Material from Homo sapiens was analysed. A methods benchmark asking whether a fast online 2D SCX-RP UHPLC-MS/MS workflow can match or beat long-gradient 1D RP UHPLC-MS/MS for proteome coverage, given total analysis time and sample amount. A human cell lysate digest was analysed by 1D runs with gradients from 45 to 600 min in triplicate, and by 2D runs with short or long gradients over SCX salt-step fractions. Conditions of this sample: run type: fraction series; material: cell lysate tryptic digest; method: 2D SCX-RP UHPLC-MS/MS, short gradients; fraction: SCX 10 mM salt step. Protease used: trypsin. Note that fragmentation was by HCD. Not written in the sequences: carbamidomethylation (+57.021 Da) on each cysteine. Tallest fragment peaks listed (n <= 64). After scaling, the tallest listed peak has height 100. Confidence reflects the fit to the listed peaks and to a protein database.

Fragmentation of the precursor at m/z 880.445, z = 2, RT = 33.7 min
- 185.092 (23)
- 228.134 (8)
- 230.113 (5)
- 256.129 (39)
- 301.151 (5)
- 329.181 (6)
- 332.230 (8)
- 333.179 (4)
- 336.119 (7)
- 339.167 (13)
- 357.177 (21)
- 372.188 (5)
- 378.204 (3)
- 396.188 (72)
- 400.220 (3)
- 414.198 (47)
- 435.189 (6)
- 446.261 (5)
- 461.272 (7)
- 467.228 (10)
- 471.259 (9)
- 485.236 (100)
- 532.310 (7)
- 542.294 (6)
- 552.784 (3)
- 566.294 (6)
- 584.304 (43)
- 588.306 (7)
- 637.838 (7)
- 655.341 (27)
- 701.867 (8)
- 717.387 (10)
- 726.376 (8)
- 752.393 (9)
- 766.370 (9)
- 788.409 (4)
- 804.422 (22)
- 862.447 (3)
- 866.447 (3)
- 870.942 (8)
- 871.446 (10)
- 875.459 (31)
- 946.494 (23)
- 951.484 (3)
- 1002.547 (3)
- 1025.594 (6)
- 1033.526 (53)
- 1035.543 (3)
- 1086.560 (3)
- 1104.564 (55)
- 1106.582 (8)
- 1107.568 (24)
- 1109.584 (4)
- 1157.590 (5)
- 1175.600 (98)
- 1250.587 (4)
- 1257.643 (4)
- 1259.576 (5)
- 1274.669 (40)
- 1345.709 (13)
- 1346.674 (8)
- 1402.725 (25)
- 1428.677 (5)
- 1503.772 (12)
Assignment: (+43.01)-AAATGAVAASAASGQAEGKK (90%)
Modifications: carbamylation on the N-terminus
Chemical formula: C71H122N24O28
Calculated monoisotopic mass: 1758.8860 Da
Source protein: SAFB-like transcription modulator (SLTM, Q9NWH9)
Position in protein: 2-21
Protein's organism: Homo sapiens
Order not shown by the fragments: A1-A3, G14-Q15, G18-K20
What each peak is:
228.134  int. GAV
230.113  int. ATG
301.151  int. AATG
329.181  int. TGAV
332.230  y3
461.272  y4
532.310  y5
552.784  y12²⁺
588.306  y13²⁺
637.838  y14²⁺
701.867  y16²⁺
717.387  y7
752.393  y17²⁺
804.422  y8
871.446  precursor-H2O²⁺
875.459  y9
946.494  y10
1033.526  y11
1086.560  y12-H2O
1104.564  y12
1157.590  y13-H2O
1175.600  y13
1257.643  y14-NH3
1274.669  y14
1345.709  y15
1402.725  y16
1428.677  b17
1503.772  y17